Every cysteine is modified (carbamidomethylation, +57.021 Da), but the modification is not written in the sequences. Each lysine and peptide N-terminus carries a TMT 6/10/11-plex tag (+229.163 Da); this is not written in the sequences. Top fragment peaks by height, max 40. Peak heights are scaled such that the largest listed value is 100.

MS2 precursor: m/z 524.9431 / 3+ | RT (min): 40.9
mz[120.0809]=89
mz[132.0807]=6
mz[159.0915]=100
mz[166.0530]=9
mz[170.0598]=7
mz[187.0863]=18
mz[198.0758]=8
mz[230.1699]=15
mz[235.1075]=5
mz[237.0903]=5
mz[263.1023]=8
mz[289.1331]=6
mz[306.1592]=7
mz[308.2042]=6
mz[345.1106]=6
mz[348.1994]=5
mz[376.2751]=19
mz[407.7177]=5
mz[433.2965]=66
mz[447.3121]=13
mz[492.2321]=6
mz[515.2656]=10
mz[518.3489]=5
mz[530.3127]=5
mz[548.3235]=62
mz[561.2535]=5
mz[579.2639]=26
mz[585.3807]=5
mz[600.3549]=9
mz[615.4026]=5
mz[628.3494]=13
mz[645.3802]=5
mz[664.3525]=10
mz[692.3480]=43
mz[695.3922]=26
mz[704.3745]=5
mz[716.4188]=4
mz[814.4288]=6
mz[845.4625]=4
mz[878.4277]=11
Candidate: M(+15.99)DSIWFDGK
Estimated probability: 99%
Alternative assignments: -
Calculated mass: 1571.8060 Da
Share of listed intensity explained: 80%
Backbone bonds with an ion: 7 of 8
Protein match: Branched-chain-amino-acid aminotransferase (ilvE, A0A6P1ZGY0)
Position in protein: 5-13
Observed mass: 1571.807 Da
Peaks accounted for: 120.0809 (Imm-F), 159.0915 (Imm-W), 230.1699 (whole tag), 235.1075 (internal-FD-CO), 263.1023 (internal-FD), 348.1994 (y4++), 376.2751 (y1), 433.2965 (y2), 492.2321 (b2), 515.2656 (b3-CH4SO), 530.3127 (y3-H2O), 548.3235 (y3), 561.2535 (b3-H2O), 579.2639 (b3), 628.3494 (b4-CH4SO), 664.3525 (a4), 692.3480 (b4), 695.3922 (y4), 814.4288 (b5-CH4SO), 878.4277 (b5)

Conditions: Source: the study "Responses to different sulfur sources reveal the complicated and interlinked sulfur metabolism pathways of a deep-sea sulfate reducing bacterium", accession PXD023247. Sample origin: Oceanidesulfovibrio marinus. Experimental condition: run type: fraction series; strain: CS1; material: cells. Digestion of the proteins employed trypsin. The spectra come from Q Exactive Plus, and fragmentation was by HCD.